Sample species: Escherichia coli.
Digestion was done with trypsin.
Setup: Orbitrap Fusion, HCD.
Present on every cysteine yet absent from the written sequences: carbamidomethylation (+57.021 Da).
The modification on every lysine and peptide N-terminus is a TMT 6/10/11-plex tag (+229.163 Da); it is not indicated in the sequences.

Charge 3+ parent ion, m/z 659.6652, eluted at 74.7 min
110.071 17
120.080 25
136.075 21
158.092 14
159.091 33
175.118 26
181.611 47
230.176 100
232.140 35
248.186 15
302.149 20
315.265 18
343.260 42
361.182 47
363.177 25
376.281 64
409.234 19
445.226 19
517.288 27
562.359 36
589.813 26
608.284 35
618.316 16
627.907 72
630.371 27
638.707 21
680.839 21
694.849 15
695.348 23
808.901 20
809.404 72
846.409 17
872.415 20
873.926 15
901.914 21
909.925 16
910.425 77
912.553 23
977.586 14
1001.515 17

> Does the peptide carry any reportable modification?
Negative.

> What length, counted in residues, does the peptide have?
It has 14 residues.

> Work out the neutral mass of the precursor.
Multiplying (m/z − 1.00728) by 3 gives a neutral mass of 1975.974 Da.

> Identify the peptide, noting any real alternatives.
LCDRDIEAWLDEGR (near certain, 99%)

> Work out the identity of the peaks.
175.118,y1
232.140,y2
361.182,y3
846.409,y7
343.260,b1
618.316,b3
445.226,b5^2+
694.849,b9^2+
808.901,b11^2+
158.092,y1-NH3
872.415,b5-NH3
315.265,a1
159.091,imm(W)
695.348,b9^2+ iso1

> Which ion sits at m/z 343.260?
What appears at m/z 343.260 is b1, namely the first residue (L), charge 1+.

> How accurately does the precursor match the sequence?
Error +5.7 ppm vs. calculated m/z 659.6614.

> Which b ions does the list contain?
b1, b3, b5, b9 and b11.

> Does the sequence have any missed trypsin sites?
The missed-cleavage count is 1, with no cut after R4.